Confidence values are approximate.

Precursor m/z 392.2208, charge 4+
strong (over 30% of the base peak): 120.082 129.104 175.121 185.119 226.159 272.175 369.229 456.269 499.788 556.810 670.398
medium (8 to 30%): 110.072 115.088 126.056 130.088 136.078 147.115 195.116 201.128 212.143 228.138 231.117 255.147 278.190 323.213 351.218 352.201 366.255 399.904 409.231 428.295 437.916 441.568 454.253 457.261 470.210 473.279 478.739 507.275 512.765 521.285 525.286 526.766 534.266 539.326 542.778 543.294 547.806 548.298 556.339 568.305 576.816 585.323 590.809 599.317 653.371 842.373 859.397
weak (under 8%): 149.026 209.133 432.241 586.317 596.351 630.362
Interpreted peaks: 175.121 is y1 +R, 272.175 is y2 +P, 369.229 is y3 +P, 185.119 is y3++, 539.326 is y5 +GL, 596.351 is y6 +G, 456.269 is y8++ +MR(me2), 499.788 is y9++ +S, 556.810 is y10++ +N, 226.159 is b2 +KP, 323.213 is b3 +P, 454.253 is b4 +M, 568.305 is b5 +N, 542.778 is b10++, 599.317 is b11++ +L, 432.241 is b12+++ +P, 255.147 is y2-NH3, 351.218 is y3-H2O, 352.201 is y3-NH3, 547.806 is y10-H2O++, 548.298 is y10-NH3++, 209.133 is b2-NH3, 534.266 is b10-NH3++, 590.809 is b11-NH3++, 195.116 is int(PP), 228.138 is int(GGL)
Candidate peptides:
- KPPMNSMR(me2)GGLPPR 0.85
Modifications: dimethylation on R8 | Elemental formula: C67H116N22O17S2 | Theoretical neutral mass: 1564.8330 Da | Error: +13.4 ppm | Measured neutral mass: 1564.854 Da | Residues the ladder does not order: K1-P2, M7-R8

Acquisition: The analysed material came from Homo sapiens. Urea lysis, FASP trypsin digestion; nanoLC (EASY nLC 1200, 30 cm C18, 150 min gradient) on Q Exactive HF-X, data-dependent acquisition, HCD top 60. Conditions of this sample: strain: HK-2; material: cells. Cleaved with trypsin. Fragmentation mode: HCD.